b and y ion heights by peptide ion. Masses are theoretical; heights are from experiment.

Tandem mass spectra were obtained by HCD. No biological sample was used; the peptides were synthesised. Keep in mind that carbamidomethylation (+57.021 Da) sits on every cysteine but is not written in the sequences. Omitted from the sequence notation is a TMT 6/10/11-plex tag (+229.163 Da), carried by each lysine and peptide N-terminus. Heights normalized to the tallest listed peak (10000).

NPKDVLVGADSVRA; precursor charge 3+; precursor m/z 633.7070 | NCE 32
1101.590/328[y(11)] 986.563/2131[y(10)] 887.495/1147[y(9)] 827.482/656[b(12) 2+] 778.454/4099[y(13) 2+] 777.948/1147[b(11) 2+]
774.410/1476[y(8)] 734.432/6064[b(10) 2+] 676.919/492[b(9) 2+] 675.342/2131[y(7)] 641.400/1147[b(8) 2+] 612.889/3115[b(7) 2+]
563.355/4263[b(6) 2+] 506.813/3279[b(5) 2+] 457.279/10000[b(4) 2+] 432.257/4753[y(4)] 399.766/820[b(3) 2+] 344.213/2458[b(1)]

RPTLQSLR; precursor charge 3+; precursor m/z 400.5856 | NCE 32
912.546/800[b(6)] 825.514/300[b(5)] 814.478/2400[y(7)] 717.425/800[y(6)] 697.456/300[b(4)] 616.378/2800[y(5)]
513.319/3501[b(7) 2+] 503.294/8799[y(4)] 456.777/10000[b(6) 2+] 413.261/5298[b(5) 2+] 407.743/1100[y(7) 2+] 375.235/6802[y(3)]
349.232/1100[b(4) 2+] 308.692/200[y(5) 2+] 292.690/700[b(3) 2+] 288.203/1000[y(2)] 252.150/300[y(4) 2+] 193.639/2700[b(1) 2+]
188.121/200[y(3) 2+] 175.119/9399[y(1)]

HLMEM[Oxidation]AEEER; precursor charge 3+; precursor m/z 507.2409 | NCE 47
740.396/400[b(4)] 633.284/1400[y(5)] 611.354/900[b(3)] 562.247/700[y(4)] 480.313/4600[b(2)] 433.204/1100[y(3)]
370.702/400[b(4) 2+] 367.229/10000[b(1)] 306.180/200[b(3) 2+] 304.162/2300[y(2)] 240.660/600[b(2) 2+] 184.118/600[b(1) 2+]
175.119/2800[y(1)]

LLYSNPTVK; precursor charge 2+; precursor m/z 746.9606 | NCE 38
1150.667/1700[y(8)] 1117.646/700[b(8)] 1037.583/2500[y(7)] 1018.577/1200[b(7)] 917.529/400[b(6)] 874.520/2900[y(6)]
820.477/4700[b(5)] 787.488/2100[y(5)] 706.434/3101[b(4)] 673.445/10000[y(4)] 619.402/4399[b(3)] 576.392/900[y(3)]
475.344/2800[y(2)] 456.338/7798[b(2)] 376.276/7402[y(1)] 343.254/9902[b(1)] 337.226/200[y(4) 2+]